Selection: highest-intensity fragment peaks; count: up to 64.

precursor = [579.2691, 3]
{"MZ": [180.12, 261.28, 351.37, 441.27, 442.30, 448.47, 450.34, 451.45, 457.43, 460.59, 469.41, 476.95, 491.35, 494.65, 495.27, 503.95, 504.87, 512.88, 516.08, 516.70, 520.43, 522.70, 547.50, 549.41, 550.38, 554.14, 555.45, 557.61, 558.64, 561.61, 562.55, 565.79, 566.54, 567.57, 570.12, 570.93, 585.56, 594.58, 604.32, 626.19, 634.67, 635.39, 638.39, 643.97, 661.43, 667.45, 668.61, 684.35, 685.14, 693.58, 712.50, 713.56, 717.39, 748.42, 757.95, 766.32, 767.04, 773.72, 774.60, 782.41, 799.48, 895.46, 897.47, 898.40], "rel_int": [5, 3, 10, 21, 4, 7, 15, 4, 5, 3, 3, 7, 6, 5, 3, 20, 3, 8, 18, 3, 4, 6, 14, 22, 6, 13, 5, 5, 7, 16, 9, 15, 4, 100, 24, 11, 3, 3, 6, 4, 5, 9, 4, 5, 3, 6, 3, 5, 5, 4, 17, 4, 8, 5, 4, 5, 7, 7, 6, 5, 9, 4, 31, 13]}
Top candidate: EDRDYSGNSYVVFGK [confident, 99%]
Modified residues: none
Error: +0.3 ppm
Backbone bonds with an ion: 8 of 14
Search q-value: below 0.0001
Observed mass: 1734.785 Da
Annotation:
351.37: y3 +FGK
450.34: y4 +V
549.41: y5 +V
712.50: y6 +Y
799.48: y7 +S
457.43: y8^2+ +N
766.32: b6
469.41: b8^2+ +GN
512.88: b9^2+ +S
643.97: b11^2+ +YV
767.04: b13^2+ +VF
503.95: b9-H2O^2+
451.45: y4 iso1
550.38: y5 iso1
713.56: y6 iso1

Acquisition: Species listed for the study: Bathymodiolus thermophilus and Bathymodiolus azoricus. Experimental condition: material: gill tissue. Proteolytic enzyme: trypsin. Low-resolution MS/MS; allow 0.5 m/z on fragment masses.